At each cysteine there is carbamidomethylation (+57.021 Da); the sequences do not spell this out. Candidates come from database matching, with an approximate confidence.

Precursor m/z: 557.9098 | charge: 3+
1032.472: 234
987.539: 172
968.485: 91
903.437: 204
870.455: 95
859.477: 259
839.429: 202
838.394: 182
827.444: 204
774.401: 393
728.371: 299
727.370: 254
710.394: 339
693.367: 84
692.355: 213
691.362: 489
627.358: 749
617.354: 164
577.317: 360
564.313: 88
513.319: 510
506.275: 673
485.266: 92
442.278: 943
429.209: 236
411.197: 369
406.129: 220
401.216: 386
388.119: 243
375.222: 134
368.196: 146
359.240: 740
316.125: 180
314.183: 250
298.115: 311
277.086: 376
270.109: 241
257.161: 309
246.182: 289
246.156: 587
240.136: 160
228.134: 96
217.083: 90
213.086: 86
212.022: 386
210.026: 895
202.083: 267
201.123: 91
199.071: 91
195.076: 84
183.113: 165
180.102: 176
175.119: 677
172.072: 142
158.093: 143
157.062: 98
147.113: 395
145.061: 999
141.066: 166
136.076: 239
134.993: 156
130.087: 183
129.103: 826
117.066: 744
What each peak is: 145.061 = b2, 117.066 = a2, 359.240 = y3, 175.119 = y1, 246.156 = y2, 401.216 = a6, 411.197 = b6-H2O, 298.115 = b5-H2O, 202.083 = b3, 388.119 = internal M[Oxidation]EE-H2O, 429.209 = b6, 406.129 = internal M[Oxidation]EE, 838.394 = y7, 316.125 = b5, 158.093 = y1-NH3, 172.072 = internal GGG, 228.134 = internal GGL
Best hit: SGGGGLM[Oxidation]EEM[Dioxidation]NAMLAR
Certainty: 45%
Other possibilities: SGGGGLM[Oxidation]EEMNAM[Dioxidation]LAR (30%); SGGGGLMEEM[Oxidation]NAM[Dioxidation]LAR (10%)
Positional isomers that this scan does not fully resolve.
From protein: Vasodilator-stimulated phosphoprotein (VASP, P50552)
Location: 258-273
Species: Homo sapiens

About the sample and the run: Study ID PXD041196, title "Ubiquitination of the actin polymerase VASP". Sample from Homo sapiens. Recorded for this sample: strain: HEK293; material: immunoprecipitated Myc-VASP gel band; genotype: overexpression of Myc-tagged human VASP; treatment: MG-132; dose: 10 µM; time: 1 h; extract: Myc immunoprecipitation. The sample was digested using trypsin. Measured on Q Exactive HF (HCD).